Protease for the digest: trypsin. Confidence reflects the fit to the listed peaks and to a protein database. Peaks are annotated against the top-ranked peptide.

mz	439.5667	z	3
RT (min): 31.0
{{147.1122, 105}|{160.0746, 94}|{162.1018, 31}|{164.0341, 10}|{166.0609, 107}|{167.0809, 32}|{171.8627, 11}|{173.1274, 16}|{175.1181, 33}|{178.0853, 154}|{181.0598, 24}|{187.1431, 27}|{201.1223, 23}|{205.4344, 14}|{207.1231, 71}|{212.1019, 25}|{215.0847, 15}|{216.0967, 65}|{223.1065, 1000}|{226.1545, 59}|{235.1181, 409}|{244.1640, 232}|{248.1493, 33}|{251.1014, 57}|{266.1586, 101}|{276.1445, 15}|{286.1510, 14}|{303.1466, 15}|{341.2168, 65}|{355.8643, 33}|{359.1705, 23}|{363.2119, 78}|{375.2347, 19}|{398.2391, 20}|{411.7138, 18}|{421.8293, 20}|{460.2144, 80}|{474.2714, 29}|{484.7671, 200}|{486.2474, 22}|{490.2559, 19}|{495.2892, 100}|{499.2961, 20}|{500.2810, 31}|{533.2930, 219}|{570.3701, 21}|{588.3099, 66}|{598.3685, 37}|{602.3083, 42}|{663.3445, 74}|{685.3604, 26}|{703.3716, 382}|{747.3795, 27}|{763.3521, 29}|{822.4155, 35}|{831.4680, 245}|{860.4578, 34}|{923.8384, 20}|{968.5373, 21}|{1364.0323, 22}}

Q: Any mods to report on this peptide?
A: No reportable modification.

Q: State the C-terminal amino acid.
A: K, lysine.

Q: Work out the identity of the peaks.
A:
147.1122	y1
244.1640	y2
341.2168	y3
398.2391	y4
495.2892	y5
248.1493	y5 2+
747.3795	y7
860.4578	y8
602.3083	y11 2+
201.1223	b2
685.3604	b6
822.4155	b7
411.7138	b7 2+
226.1545	y2-H2O
486.2474	y9-NH3 2+
173.1274	a2

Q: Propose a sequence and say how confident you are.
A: {"LSQQIDHPGPPK": 0.90}

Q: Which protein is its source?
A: UTP:RNA uridylyltransferase 1 (URT1, O64642), residues 306 to 317 (other genes whose proteins hold it: 3).

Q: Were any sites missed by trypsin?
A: It has none.

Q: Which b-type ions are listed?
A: b2, b6 and b7.

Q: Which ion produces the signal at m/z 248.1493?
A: The signal at m/z 248.1493 corresponds to y5 2+, namely the last 5 residues (PGPPK), charge 2+.